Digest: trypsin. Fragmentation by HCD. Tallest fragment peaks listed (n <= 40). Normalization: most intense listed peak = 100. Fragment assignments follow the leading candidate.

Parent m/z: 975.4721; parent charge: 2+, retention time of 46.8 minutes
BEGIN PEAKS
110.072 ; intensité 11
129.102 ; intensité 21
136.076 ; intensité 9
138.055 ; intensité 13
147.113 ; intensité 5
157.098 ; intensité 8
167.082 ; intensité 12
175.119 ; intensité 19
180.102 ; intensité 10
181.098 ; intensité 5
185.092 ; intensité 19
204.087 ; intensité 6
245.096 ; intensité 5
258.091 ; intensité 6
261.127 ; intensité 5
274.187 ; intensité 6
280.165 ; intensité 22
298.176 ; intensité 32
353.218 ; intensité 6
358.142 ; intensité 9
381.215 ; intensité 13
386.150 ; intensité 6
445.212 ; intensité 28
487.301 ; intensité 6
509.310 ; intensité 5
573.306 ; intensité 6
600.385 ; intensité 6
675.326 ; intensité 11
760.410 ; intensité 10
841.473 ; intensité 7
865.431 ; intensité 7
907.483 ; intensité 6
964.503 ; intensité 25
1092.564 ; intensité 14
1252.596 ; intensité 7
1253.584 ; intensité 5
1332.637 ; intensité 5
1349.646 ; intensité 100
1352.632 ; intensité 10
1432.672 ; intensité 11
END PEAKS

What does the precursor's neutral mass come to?
It is 1948.930 Da, since (m/z − 1.00728) × 2 gives that value.

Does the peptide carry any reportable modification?
Yes, the peptide carries oxidation on M6, carbamidomethylation on C8 and carbamidomethylation on C12.

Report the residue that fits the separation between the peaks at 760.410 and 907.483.
The gap amounts to 147.073; the matching residue is phenylalanine (F) at residue mass 147.068.

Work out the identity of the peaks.
175.119 y1 +R
274.187 y2 +V
487.301 y4 +NV
600.385 y5 +L
760.410 y6 +C[Carbamidomethyl]
907.483 y7 +F
964.503 y8 +G
1092.564 y9 +Q
1252.596 y10 +C[Carbamidomethyl]
1349.646 y11 +P
675.326 y11 2+
157.098 b2 +GV
129.102 a2
167.082 PS-H2O internal
185.092 PS internal
245.096 M[Oxidation]P internal
258.091 PC[Carbamidomethyl] internal
261.127 LM[Oxidation] internal
280.165 PSL-H2O internal
298.176 PSL internal
386.150 PC[Carbamidomethyl]Q internal
445.212 PSLM[Oxidation] internal

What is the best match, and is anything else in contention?
GVPSLM[Oxidation]PC[Carbamidomethyl]QGFC[Carbamidomethyl]LNVVR
Probability correct: 99%
Close rivals: -

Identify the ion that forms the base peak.
The m/z 1349.646 peak is y11, meaning the last 11 residues (PCQGFCLNVVR), charge 1+.

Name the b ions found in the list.
b2.

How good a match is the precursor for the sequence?
By calculation the m/z is 975.4733, which means an error of -1.3 ppm.

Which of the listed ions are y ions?
y1, y2, y4, y5, y6, y7, y8, y9, y10 and y11.